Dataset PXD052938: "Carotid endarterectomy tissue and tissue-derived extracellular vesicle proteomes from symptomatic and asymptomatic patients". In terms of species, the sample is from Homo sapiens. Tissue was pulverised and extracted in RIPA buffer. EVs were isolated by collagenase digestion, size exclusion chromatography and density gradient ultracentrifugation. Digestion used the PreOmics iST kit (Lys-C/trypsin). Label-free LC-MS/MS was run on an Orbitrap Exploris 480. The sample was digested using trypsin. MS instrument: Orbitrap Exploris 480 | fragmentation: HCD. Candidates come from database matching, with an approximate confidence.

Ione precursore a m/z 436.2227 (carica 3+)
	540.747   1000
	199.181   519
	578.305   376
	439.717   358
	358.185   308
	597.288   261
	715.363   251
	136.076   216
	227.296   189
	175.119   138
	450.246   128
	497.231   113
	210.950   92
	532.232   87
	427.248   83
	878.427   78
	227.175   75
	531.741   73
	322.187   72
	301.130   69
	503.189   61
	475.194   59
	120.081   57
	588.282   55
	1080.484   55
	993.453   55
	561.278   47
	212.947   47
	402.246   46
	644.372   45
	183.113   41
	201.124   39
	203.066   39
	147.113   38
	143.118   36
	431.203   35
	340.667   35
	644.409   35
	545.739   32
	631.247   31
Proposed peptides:
1. IISDYHQQFR | confident
Bond coverage: 9 of 9
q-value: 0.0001
Protein match: Apolipoprotein B-100 (APOB, P04114)
Position in protein: 4487-4496
Taxon: Homo sapiens
Observed mass: 1305.646 Da
Labelled peaks: y8(2+) 540.747, a2 199.181, y4 578.305, y6(2+) 439.717, y5(2+) 358.185, y9(2+) 597.288, y5 715.363, Y immonium 136.076, y1 175.119, y3 450.246, y7(2+) 497.231, y8-NH3(2+) 532.232, y6 878.427, b2 227.175, y8-H2O(2+) 531.741, y2 322.187, internal-YH 301.130, internal-SDYH 503.189, F immonium 120.081, y9-H2O(2+) 588.282, y8 1080.484, y7 993.453, y4-NH3 561.278, internal-IS-H2O 183.113, internal-IS 201.124, internal-SD 203.066, y6-NH3(2+) 431.203